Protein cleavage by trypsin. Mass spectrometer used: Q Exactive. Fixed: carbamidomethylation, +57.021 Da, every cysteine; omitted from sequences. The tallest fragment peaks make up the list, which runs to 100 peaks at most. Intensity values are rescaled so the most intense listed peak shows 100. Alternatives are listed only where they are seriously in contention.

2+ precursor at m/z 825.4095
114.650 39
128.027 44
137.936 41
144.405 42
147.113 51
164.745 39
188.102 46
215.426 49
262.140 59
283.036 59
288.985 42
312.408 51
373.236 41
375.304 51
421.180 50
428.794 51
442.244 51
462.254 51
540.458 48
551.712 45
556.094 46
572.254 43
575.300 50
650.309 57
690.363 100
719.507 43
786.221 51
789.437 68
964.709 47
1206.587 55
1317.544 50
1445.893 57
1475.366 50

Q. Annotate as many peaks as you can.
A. 147.113: y1 +K, 262.140: y2 +D, 462.254: y4 +TV, 690.363: y6 +VE, 789.437: y7 +V, 575.300: y10²⁺ +NM(+15.99)V, 1206.587: y11 +G

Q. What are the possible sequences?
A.
* IDQSGNM(+15.99)VVVETVDK	99%

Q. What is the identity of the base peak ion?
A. The signal at m/z 690.363 corresponds to y6, namely the last 6 residues (VETVDK), charge 1+.

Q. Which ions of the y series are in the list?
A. y1, y2, y4, y6, y7, y10 and y11.

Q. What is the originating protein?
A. Amine oxidase (mao, A0A671TPY8), residues 289 to 303.